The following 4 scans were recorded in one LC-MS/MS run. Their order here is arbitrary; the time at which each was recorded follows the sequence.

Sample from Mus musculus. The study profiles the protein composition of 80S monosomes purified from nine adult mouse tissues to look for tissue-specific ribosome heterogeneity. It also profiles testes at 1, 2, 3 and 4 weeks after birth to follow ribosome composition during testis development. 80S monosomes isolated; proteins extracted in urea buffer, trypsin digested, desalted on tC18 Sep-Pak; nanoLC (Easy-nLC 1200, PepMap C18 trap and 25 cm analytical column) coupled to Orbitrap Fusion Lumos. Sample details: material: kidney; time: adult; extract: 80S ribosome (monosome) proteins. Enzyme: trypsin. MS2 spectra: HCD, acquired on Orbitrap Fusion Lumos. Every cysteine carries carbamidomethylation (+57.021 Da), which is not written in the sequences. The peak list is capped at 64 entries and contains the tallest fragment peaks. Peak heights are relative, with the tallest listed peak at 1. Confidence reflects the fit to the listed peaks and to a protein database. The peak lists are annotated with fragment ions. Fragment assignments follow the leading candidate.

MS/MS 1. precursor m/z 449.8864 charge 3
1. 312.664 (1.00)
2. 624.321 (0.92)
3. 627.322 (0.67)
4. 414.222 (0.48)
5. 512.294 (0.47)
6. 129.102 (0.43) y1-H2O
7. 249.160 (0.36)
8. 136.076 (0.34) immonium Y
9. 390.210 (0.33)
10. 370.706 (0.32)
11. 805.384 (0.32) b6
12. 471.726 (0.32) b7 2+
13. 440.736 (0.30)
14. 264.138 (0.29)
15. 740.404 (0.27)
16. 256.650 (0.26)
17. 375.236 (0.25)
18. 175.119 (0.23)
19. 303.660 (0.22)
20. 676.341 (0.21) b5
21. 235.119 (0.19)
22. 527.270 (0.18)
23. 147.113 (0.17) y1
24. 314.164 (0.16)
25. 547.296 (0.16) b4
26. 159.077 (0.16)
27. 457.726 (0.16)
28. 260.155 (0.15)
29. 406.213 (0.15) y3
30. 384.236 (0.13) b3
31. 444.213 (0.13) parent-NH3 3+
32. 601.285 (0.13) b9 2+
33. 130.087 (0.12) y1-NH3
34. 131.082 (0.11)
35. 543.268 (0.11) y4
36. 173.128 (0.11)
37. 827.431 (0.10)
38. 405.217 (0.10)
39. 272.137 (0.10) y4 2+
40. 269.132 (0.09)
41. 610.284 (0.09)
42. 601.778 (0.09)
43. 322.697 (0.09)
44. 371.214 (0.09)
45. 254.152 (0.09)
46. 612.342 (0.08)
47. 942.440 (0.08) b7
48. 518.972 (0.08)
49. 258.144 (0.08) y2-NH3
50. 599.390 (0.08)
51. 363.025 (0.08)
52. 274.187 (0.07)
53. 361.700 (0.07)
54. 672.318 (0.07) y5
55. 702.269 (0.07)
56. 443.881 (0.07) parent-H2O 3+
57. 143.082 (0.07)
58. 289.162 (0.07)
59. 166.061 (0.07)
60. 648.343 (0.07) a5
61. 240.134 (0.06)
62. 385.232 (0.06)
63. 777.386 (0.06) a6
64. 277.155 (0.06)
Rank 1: IRNYEEHMQK
How sure: 99%
Also possible: nothing close
Probably co-isolated: ASLDHTVR, 2+, precursor 449.74. Ions: b2 159.077, y1 175.119, y2 274.187, y3 375.236, y4 512.294, y5 627.322, y6 740.404
Elution time: 9.2 minutes

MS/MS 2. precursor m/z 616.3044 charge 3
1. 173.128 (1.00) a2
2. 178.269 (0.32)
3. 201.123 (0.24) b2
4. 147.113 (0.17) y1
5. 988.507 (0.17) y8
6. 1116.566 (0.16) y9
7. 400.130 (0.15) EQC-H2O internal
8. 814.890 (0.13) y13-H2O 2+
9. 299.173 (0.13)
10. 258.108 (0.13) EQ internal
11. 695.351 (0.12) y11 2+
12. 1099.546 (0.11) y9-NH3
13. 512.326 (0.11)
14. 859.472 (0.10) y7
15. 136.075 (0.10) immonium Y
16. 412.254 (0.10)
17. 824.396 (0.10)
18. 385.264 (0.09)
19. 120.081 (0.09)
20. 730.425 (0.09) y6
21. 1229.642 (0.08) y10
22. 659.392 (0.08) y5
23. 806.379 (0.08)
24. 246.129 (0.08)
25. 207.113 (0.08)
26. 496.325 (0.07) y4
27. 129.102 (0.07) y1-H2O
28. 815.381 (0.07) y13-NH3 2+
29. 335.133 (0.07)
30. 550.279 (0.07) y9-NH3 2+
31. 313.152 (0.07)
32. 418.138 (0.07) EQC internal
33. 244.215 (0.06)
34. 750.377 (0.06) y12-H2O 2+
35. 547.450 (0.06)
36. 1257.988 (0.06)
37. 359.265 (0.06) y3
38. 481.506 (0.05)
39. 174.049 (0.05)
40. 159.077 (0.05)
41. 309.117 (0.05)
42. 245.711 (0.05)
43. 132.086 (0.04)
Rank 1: SLEQCIQEEAYHLVK
How sure: 99%
Also possible: nothing close
Elution time: 71.2 minutes

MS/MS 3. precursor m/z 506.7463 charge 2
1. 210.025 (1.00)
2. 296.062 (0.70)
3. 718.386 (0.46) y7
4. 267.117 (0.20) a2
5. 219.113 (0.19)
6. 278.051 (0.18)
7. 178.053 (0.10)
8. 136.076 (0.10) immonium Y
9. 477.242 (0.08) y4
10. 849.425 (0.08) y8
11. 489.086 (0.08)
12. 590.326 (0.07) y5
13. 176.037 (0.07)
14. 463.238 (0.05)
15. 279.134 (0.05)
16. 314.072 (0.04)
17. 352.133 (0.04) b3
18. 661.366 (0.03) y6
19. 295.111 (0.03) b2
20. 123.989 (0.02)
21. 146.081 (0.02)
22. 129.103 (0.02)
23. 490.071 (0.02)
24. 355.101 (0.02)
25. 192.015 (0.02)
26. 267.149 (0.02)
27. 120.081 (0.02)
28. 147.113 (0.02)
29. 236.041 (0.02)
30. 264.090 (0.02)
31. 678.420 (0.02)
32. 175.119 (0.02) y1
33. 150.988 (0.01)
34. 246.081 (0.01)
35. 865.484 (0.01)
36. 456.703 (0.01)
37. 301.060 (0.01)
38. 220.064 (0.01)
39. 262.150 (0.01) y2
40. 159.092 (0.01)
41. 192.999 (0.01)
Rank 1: YMGALSQSR
How sure: 99%
Also possible: nothing close
Elution time: 24.6 minutes

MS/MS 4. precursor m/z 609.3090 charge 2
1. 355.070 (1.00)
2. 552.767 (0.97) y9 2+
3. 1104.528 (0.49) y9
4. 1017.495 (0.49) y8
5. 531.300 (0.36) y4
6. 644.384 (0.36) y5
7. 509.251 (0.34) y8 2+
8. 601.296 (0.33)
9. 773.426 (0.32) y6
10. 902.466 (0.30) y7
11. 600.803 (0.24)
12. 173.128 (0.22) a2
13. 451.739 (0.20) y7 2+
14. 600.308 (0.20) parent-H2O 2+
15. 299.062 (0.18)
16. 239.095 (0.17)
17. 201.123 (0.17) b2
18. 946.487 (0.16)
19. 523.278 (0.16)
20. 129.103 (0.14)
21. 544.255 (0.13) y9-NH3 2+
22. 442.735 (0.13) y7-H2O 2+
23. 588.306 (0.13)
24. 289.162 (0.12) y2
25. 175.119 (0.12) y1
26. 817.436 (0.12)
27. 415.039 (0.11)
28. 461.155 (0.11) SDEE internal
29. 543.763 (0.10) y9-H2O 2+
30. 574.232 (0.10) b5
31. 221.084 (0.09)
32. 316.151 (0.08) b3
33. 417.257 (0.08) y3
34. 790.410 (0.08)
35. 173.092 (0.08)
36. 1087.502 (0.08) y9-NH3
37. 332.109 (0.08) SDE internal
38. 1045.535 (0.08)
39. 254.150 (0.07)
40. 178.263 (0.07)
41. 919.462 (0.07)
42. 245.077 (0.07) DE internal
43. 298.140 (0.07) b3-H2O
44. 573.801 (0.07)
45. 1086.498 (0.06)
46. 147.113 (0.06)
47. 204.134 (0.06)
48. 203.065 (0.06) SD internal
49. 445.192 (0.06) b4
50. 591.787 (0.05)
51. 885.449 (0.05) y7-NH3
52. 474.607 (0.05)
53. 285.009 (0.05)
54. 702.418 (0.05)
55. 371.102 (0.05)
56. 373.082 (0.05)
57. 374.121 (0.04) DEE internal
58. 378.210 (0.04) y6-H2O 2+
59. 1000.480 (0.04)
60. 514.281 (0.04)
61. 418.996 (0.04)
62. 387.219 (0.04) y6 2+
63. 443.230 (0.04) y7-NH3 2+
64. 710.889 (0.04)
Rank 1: ISDEEINKNR
How sure: 99%
Also possible: nothing close
Elution time: 11.3 minutes